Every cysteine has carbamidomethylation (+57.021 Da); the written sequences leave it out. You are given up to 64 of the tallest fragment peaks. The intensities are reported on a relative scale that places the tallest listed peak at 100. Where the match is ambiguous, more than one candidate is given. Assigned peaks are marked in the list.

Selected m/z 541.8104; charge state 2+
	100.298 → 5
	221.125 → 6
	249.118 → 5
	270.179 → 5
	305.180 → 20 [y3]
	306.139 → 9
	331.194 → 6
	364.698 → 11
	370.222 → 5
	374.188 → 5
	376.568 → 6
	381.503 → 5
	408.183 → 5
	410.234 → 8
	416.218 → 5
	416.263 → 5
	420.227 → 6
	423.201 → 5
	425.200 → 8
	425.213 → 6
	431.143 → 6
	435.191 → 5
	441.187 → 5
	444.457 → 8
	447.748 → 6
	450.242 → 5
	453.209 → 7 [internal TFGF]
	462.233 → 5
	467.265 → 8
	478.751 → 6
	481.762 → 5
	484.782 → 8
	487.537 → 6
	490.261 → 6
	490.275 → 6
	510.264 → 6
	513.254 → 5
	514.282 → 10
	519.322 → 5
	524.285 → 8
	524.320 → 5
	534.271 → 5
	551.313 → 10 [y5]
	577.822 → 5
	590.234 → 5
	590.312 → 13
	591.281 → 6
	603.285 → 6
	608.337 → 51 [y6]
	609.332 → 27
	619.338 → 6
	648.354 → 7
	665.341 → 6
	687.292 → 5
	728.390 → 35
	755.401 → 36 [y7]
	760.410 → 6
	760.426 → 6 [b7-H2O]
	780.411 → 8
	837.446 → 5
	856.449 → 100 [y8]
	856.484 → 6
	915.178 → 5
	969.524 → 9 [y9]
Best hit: ILTFGFVSAK
Confidence: 99%
Close rivals: -
Elemental formula: C53H83N11O13
Calculated mass: 1081.6172 Da
Matched intensity: 38%
Bond coverage: 6 of 9
From protein: Choline/ethanolaminephosphotransferase 1 (CEPT1, Q9Y6K0)
Residues: 320-329
Species: Homo sapiens
Measured neutral mass: 1081.606 Da

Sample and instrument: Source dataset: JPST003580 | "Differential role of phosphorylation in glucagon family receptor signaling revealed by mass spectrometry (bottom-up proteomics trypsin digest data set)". Taxon: Homo sapiens. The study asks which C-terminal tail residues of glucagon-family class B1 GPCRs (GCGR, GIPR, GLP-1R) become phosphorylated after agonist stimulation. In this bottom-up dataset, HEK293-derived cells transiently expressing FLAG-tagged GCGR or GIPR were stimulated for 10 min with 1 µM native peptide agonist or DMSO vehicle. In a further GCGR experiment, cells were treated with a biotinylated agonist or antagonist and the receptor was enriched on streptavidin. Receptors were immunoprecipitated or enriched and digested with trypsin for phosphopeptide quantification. Experimental condition: strain: FreeStyle 293-F; material: cells; treatment: vehicle (DMSO); time: 10 min. Protein digestion was performed with trypsin.